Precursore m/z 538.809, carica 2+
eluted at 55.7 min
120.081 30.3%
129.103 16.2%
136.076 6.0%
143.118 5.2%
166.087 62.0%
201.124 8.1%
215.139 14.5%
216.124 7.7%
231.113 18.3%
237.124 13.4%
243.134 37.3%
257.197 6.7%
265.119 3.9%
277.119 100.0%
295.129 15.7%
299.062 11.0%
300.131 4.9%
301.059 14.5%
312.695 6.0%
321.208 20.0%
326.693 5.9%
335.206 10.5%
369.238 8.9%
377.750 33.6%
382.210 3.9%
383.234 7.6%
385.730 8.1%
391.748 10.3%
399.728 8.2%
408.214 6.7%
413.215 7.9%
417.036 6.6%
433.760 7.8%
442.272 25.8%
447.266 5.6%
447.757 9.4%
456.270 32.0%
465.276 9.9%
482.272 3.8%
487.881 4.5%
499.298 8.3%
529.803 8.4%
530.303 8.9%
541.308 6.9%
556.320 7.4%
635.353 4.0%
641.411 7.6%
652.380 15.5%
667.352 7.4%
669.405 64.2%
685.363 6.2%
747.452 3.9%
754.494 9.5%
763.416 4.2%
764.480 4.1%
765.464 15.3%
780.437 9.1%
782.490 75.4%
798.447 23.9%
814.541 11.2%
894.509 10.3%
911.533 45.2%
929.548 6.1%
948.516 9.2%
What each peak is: F immonium 120.081; y1 166.087; internal LE-CO 215.139; internal LE 243.134; b2 257.197; y2-H2O 277.119; y2 295.129; internal NQG 300.131; b6-NH3++ 326.693; b6++ 335.206; b7-NH3++ 383.234; b7++ 391.748; y3 408.214; internal NQGI 413.215; b8-H2O++ 447.266; b8-NH3++ 447.757; b8++ 456.270; b4-NH3 482.272; b4 499.298; precursor-H2O++ 529.803; precursor-H2O++ 13C 530.303; b5 556.320; a6 641.411; b6-NH3 652.380; b6 669.405; a7 754.494; b7-H2O 764.480; b7-NH3 765.464; b7 782.490; b8-NH3 894.509; b8 911.533; y8 948.516
Hits: {"KKNQGILEF": "very strong"}
PTMs: none
Formula: C49H81N13O14
Matched intensity: 67%
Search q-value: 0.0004
Order not fixed by the main ion series: N3-Q4

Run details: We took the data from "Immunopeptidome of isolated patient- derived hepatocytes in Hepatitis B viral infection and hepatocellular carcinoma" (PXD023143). Taxonomy: Homo sapiens. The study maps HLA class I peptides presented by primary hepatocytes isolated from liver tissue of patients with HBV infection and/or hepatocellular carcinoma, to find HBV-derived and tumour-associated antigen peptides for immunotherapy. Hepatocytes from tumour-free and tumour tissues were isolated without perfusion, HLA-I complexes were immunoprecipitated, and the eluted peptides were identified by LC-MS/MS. Conditions of this sample: extract: HLA-I bound peptides (immunoprecipitation). The experiment did not involve protease digestion of the sample. Spectra were recorded on Orbitrap Fusion Lumos using HCD fragmentation.